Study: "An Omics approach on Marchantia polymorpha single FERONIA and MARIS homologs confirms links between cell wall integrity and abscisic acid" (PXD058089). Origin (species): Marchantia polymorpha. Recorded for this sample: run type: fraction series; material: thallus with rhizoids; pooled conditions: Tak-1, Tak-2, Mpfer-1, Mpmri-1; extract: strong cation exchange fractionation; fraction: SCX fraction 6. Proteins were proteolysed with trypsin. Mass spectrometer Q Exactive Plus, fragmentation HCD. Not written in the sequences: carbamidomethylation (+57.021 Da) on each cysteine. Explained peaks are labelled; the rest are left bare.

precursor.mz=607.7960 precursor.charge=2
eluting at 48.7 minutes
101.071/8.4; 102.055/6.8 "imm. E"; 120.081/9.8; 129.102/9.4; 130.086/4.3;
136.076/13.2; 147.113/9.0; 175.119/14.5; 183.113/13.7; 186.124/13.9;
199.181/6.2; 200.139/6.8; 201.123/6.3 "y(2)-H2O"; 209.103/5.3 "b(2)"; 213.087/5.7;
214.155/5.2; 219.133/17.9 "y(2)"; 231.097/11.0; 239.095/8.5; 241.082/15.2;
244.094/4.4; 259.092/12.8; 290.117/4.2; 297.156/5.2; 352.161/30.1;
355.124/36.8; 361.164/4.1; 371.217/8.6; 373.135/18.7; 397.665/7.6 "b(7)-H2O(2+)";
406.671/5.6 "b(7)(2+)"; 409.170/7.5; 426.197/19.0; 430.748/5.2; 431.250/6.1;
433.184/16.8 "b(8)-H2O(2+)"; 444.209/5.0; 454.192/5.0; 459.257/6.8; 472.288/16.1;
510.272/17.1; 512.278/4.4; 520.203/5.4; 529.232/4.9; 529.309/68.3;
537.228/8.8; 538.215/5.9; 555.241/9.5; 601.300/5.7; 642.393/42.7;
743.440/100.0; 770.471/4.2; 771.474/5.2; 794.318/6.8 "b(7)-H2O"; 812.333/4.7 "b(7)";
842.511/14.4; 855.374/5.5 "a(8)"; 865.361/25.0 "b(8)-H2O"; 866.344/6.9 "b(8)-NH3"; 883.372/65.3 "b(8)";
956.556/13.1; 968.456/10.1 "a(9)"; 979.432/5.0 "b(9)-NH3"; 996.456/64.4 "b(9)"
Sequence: AHLENCSALIS 0.90
Chemical formula: C50H83N15O18S
Monoisotopic mass: 1213.5761 Da
Precursor mass error: +1.1 ppm
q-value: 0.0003
Further peaks fit a co-eluting peptide: EENVTLGPTVR (2+, m/z 607.82): y(1) 175.119, b(2) 259.092, b(3) 373.135, y(4) 472.288, y(5) 529.309, y(6) 642.393, y(7) 743.440, y(8) 842.511, y(9) 956.556